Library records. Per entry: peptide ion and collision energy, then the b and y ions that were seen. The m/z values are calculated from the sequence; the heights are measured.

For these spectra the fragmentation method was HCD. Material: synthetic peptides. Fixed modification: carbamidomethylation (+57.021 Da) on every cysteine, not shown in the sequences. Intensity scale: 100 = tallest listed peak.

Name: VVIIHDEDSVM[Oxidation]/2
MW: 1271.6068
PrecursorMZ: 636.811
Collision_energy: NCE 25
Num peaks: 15
166.0532 100 y1
199.1441 12 b2
265.1216 12 y2
312.2282 4 b3
352.1537 3 y3
504.7535 2 b9++
562.3712 3 b5
677.3981 2 b6
806.4407 3 b7
848.3091 2 y7
921.4677 6 b8
961.3931 2 y8
1008.4996 12 b9
1074.4772 8 y9
1107.5681 12 b10

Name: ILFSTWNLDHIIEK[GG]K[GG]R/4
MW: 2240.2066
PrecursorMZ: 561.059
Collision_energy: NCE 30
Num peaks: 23
175.1190 10 y1
227.1754 70 b2
374.2438 4 b3
417.2568 7 y2
451.2643 5 y5++
560.6374 13 y11+++
576.3358 11 y7++
594.3199 15 y12+++
623.3306 10 y13+++
633.8493 28 y8++
659.3947 12 y3
672.3535 21 y14+++
690.3913 34 y9++
747.4128 100 y10++
748.4028 32 b6
788.4373 21 y4
840.4525 88 y11++
890.9763 94 y12++
901.5214 27 y5
934.4923 98 y13++
1008.0265 7 y14++
1014.6055 8 y6
1151.6643 5 y7

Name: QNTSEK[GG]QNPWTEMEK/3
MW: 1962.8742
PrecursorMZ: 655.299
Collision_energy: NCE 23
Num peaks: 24
147.1128 8 y1
243.1088 10 b2
276.1554 3 y2
401.6881 3 b6++
407.1959 4 y3
431.1885 3 b4
460.7128 89 y7++
465.7174 3 b7++
517.7342 10 y8++
522.7389 10 b8++
536.2385 7 y4
560.2311 6 b5
637.2861 31 y5
702.8325 10 y10++
802.3690 10 b6
810.8698 10 y12++
823.3655 16 y6
861.3936 19 y13++
918.4150 5 y14++
920.4182 100 y7
930.4276 6 b7
1034.4612 23 y8
1044.4705 9 b8
1162.5198 3 y9